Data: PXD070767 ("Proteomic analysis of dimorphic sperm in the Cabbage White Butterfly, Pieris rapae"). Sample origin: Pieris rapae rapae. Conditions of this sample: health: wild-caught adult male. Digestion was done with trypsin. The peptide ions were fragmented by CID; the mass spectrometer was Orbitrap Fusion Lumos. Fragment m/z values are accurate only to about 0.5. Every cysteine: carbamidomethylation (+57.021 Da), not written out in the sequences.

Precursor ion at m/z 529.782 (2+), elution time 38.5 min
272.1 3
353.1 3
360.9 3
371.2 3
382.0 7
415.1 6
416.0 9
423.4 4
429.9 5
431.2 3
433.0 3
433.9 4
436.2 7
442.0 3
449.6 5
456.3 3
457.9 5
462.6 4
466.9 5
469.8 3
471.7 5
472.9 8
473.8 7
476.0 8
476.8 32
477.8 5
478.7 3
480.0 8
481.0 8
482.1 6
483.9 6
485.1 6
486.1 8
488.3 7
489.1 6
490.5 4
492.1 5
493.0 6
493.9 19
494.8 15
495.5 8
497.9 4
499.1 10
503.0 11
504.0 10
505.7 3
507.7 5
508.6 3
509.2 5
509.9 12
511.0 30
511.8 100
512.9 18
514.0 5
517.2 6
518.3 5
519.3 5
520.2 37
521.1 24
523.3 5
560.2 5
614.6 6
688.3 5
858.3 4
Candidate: SLAVQAEANR 95%
Elemental formula: C43H75N15O16 | Calculated monoisotopic mass: 1057.5516 Da | Explained intensity: 4% | Bonds covered: 2 of 9
Fragment annotation: y5 (560.2) | y6 (688.3) | b4 (371.2) | b5 (499.1)